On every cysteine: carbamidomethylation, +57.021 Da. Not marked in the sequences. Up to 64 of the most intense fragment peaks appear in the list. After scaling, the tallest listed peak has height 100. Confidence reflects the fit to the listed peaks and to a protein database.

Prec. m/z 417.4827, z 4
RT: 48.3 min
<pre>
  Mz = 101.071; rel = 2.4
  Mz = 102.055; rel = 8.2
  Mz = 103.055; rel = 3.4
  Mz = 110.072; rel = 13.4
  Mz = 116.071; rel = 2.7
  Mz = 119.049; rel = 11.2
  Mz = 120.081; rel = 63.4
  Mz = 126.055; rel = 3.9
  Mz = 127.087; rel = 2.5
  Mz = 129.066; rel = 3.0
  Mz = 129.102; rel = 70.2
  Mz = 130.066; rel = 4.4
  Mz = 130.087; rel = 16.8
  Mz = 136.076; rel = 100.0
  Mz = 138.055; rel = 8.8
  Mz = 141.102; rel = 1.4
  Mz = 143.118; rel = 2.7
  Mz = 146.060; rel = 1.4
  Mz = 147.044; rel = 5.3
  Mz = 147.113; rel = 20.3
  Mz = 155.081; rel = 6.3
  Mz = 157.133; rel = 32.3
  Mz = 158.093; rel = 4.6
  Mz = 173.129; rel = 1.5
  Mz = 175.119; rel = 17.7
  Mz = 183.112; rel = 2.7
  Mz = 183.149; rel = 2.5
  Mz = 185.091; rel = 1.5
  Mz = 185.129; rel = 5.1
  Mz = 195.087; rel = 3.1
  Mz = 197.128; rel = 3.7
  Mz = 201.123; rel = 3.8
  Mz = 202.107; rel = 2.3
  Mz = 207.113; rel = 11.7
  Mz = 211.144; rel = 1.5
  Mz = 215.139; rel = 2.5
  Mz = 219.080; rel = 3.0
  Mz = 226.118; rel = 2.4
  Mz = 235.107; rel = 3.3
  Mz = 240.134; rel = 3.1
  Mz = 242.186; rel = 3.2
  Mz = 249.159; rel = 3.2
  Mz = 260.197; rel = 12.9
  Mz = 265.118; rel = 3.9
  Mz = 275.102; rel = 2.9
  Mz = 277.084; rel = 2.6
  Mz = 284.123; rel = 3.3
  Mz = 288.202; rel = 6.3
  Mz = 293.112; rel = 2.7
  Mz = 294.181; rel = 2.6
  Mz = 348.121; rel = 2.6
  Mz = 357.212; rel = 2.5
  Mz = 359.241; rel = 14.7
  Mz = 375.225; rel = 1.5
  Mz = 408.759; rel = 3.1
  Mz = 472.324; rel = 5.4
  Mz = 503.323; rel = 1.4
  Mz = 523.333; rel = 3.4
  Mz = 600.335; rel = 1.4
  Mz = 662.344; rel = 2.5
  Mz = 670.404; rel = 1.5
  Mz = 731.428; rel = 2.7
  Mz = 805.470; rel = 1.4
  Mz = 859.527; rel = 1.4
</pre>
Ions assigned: {"147.113": "y1", "260.197": "y2", "375.225": "y3", "503.323": "y4", "731.428": "y6", "859.527": "y7", "185.129": "b2", "129.102": "y1-H2O", "130.087": "y1-NH3", "242.186": "y2-H2O", "357.212": "y3-H2O", "157.133": "a2", "348.121": "AM(ox)E internal", "102.055": "immonium E", "136.076": "immonium Y"}
Proposed peptides:
#1 ALYAM(ox)EIKVEKDLK - 0.99
Modifications: oxidation on M5 | Backbone bonds with an ion: 7 of 13 | Taxon: Homo sapiens | Observed mass: 1665.902 Da

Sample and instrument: This one is from Homo sapiens. The sample: strain: HUVEC (primary human umbilical vein endothelial cells); material: endothelial cells; extract: cytoplasmic protein fraction; treatment: untreated control; method: Q Exactive, data-dependent acquisition, label-free. Protease for the digest: trypsin. The fragments were produced by HCD.